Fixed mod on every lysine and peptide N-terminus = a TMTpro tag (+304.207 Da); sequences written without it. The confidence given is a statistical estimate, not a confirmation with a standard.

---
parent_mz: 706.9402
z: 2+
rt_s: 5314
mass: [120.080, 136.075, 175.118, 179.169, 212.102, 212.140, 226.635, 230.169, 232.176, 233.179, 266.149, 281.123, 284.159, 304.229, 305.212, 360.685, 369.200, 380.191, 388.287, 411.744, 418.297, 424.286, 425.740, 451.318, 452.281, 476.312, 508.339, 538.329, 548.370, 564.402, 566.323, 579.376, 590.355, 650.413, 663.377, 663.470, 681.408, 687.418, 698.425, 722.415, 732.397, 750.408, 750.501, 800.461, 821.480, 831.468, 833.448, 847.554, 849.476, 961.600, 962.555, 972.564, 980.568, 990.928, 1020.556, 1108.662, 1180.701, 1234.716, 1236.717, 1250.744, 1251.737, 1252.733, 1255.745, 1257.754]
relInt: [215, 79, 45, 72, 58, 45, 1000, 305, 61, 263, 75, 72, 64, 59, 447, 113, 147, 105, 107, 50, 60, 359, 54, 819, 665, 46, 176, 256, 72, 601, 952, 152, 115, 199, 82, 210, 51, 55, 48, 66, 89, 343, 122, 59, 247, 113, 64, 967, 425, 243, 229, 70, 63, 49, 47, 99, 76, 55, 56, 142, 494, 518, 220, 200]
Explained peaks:
* 120.080 = immonium F
* 212.102 = int. NP
* 266.149 = int. PSV-H2O
* 284.159 = int. PSV
* 305.212 = whole tag
* 451.318 = y1
* 452.281 = b1
* 538.329 = a2
* 564.402 = y2
* 566.323 = b2
* 663.377 = b3
* 663.470 = y3
* 698.425 = p-NH3^2+
* 722.415 = a4
* 732.397 = b4-H2O
* 750.408 = b4
* 750.501 = y4
* 821.480 = a5
* 831.468 = b5-H2O
* 847.554 = y5
* 849.476 = b5
* 961.600 = y6
* 962.555 = b6
Peptide call: FNPSVLK - 99%
PTMs: only the fixed ones | Theoretical neutral mass: 1411.8684 Da | Mass error: -1.8 ppm | Explained intensity: 55% | Bonds covered: 6 of 6 | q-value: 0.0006 | Precursor neutral mass: 1411.866 Da | Residues the ladder does not order: none

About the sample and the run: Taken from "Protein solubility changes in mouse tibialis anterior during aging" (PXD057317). The sample was prepared from Mus musculus. Tissue fractions run on short SDS gels, in-gel trypsin digestion, 18-plex TMT labelling, pooled, basic pH reverse-phase HPLC fractionation, nano C18 LC-MS/MS (90 min) on Orbitrap Exploris 480, data-dependent HCD. Sample details: material: tibialis anterior muscle; fraction: 30. Protease: trypsin. Measured on Orbitrap Exploris 480 (HCD).